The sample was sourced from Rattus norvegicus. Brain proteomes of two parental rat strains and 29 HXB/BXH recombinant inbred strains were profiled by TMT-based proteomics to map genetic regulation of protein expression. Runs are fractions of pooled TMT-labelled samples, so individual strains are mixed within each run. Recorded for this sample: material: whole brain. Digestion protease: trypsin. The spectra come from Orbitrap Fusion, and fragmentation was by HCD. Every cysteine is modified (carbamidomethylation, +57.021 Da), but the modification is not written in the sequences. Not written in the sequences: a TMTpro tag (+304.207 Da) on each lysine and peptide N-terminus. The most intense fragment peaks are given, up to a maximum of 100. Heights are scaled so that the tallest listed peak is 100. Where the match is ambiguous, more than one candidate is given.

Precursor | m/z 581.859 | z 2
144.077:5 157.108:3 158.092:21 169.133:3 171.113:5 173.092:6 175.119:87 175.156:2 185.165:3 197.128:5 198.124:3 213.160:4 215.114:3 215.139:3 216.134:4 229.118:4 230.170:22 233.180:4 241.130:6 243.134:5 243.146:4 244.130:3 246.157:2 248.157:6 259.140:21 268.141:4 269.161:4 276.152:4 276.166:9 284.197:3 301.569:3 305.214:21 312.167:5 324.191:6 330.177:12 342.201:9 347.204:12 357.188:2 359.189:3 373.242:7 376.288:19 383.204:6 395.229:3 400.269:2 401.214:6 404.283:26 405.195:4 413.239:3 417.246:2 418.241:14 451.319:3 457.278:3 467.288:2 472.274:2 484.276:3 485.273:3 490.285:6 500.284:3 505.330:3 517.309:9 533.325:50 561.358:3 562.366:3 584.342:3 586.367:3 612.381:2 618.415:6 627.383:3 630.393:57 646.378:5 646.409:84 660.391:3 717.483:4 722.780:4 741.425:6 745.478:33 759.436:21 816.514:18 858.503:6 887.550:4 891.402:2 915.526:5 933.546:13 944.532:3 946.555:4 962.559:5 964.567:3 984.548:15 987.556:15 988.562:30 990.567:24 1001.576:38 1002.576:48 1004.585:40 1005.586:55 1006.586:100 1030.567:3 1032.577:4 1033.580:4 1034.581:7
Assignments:
175.12 y(1)+ +R
276.17 y(2)+ +T
347.20 y(3)+ +A
418.24 y(4)+ +A
517.31 y(5)+ +V
630.39 y(6)+ +L
759.44 y(7)+ +E
404.28 b(1)+ +V
533.33 b(2)+ +E
646.41 b(3)+ +L
745.48 b(4)+ +V
816.51 b(5)+ +A
887.55 b(6)+ +A
157.11 y(1)-H2O+
158.09 y(1)-NH3+
259.14 y(2)-NH3+
330.18 y(3)-NH3+
401.21 y(4)-NH3+
500.28 y(5)-NH3+
612.38 y(6)-H2O+
741.43 y(7)-H2O+
376.29 a(1)+
505.33 a(2)+
618.42 a(3)+
717.48 a(4)+
171.11 internal VA
173.09 internal AT
185.17 internal LV-CO
213.16 internal LV
215.14 internal EL-CO
243.13 internal EL
244.13 internal AAT
284.20 internal LVA
324.19 internal ELV-H2O
342.20 internal ELV
413.24 internal ELVA
305.21 whole tag
Hits:
- VELVAATR (prob. 99%)
Chemical formula: C45[13C]7H92N12[15N]2O15 | Monoisotopic mass: 1161.7042 Da | Intensity explained: 50% | Backbone bonds with an ion: 7 of 7 | Observed mass: 1161.703 Da | Stretches of unproven order: none